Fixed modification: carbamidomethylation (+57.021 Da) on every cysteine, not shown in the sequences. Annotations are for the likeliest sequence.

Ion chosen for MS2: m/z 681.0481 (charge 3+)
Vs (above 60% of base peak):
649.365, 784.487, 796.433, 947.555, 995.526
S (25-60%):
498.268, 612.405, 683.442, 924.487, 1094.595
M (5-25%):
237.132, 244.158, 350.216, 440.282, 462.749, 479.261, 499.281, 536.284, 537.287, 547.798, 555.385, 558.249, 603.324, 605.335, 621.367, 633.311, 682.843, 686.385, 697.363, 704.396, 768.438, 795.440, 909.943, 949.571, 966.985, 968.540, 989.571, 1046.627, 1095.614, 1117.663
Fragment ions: 237.132 is b2 | 350.216 is b3 | 462.749 is b8^2 | 479.261 is b4 | 498.268 is b9^2 | 536.284 is b5 | 547.798 is b10^2 | 555.385 is y5 | 612.405 is y6 | 621.367 is a6 | 649.365 is b6 | 683.442 is y7 | 768.438 is a7 | 784.487 is y8 | 796.433 is b7 | 924.487 is b8 | 947.555 is y9 | 995.526 is b9 | 1046.627 is y10 | 1094.595 is b10 | 1117.663 is y11
Call: VHLEGIFQAVYTAGVVLPK - 0.99
Mods: none
Formula: C97H153N23O25
Theoretical neutral mass: 2040.1408 Da
Mass error: -9.0 ppm
Bonds covered: 13 of 18
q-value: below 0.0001
Protein's organism: Homo sapiens

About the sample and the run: Source organism: Homo sapiens. Recorded for this sample: material: esophagogastric junction tissue. Digested with trypsin. Run on autoflex.